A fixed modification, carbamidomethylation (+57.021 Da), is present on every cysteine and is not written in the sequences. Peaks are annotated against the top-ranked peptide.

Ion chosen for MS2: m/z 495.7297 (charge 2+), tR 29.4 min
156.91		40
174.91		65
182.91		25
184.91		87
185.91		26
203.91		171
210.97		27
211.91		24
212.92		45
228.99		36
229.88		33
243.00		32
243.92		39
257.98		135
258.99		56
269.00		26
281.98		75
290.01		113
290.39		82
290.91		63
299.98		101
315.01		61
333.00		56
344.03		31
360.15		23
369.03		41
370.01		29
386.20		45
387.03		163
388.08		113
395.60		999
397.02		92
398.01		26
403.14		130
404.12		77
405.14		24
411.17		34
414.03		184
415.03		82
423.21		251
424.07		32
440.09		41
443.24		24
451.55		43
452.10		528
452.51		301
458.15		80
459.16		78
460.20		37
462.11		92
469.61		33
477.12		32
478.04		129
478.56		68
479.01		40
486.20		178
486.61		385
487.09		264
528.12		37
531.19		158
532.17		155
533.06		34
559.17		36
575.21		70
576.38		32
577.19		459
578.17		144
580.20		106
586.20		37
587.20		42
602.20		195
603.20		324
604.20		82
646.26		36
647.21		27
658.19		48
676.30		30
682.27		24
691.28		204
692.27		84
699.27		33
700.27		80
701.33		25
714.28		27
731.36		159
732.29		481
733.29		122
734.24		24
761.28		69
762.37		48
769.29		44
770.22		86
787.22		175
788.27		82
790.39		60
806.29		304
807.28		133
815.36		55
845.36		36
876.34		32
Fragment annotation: 203.91 -> y2, 333.00 -> y3, 577.19 -> y5, 691.28 -> y6, 806.29 -> y7, 452.10 -> y8^2, 184.91 -> b2, 299.98 -> b3, 414.03 -> b4, 658.19 -> b6, 787.22 -> b7, 462.11 -> y4-H2O, 559.17 -> y5-H2O, 281.98 -> b3-H2O, 397.02 -> b4-NH3, 769.29 -> b7-H2O, 770.22 -> b7-NH3, 156.91 -> a2, 486.61 -> prec-H2O^2, 398.01 -> b4-NH3 isotope, 578.17 -> y5 isotope, 692.27 -> y6 isotope, 807.28 -> y7 isotope
Possible peptides:
1) SPDNPFEGK (confidence 0.99)
PTMs: none | Calculated mass: 989.4454 Da | Precursor mass error: -0.6 ppm | Intensity explained: 34% | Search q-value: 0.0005 | Neutral mass: 989.445 Da | Order not shown by the fragments: P5-F6, G8-K9

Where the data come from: The sample was prepared from Rhizobium cf. leguminosarum. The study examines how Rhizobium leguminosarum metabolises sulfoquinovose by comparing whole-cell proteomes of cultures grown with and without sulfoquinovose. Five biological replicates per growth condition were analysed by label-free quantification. enzyme=trypsin. Tandem mass spectra were obtained on LTQ Orbitrap Elite by means of CID fragmentation. Fragment m/z values are accurate only to about 0.5.